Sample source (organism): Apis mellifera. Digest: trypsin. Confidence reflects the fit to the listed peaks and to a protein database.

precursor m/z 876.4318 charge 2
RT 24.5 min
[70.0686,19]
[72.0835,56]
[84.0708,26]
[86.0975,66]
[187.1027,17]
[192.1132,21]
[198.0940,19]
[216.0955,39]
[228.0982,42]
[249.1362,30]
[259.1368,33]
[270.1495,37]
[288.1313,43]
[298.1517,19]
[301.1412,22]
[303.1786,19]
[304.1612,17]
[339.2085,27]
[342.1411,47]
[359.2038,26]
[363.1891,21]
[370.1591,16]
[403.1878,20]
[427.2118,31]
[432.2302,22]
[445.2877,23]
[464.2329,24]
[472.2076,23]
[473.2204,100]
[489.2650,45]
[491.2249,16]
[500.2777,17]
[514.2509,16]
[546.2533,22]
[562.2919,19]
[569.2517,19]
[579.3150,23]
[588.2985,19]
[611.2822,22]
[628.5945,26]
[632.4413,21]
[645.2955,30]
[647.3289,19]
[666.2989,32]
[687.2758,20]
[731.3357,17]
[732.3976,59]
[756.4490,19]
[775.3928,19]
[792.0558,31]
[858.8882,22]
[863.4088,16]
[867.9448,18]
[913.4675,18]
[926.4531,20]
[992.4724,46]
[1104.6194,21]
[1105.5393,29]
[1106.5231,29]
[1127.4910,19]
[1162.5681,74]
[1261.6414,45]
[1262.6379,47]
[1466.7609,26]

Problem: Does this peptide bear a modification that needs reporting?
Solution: The answer is no.

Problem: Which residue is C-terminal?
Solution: Residue: arginine (R).

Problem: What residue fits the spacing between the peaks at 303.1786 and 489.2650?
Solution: A residue mass of 186.0793, that of tryptophan (W), matches the observed gap of 186.0864.

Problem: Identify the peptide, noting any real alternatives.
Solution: TGGAGFVGLEMGSVWQR
Confidence: firm, 99%

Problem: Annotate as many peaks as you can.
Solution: 473.2204 is b6-H2O | 1162.5681 is y10 | 86.0975 is Imm-L/I | 732.3976 is y6 | 72.0835 is Imm-V | 1262.6379 is y11+i | 992.4724 is y8 | 489.2650 is y3 | 1261.6414 is y11 | 216.0955 is b3 | 1105.5393 is y9 | 198.0940 is b3-H2O | 303.1786 is y2 | 647.3289 is b8 | 867.9448 is precursor-NH3^2 | 304.1612 is internal-GFV | 491.2249 is b6 | 863.4088 is y7

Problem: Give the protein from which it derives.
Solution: Dihydrolipoyl dehydrogenase (LOC102655391, A0A7M7MTH1), residues 216 to 232.

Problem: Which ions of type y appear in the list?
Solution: y2, y3, y6, y7, y8, y9, y10 and y11.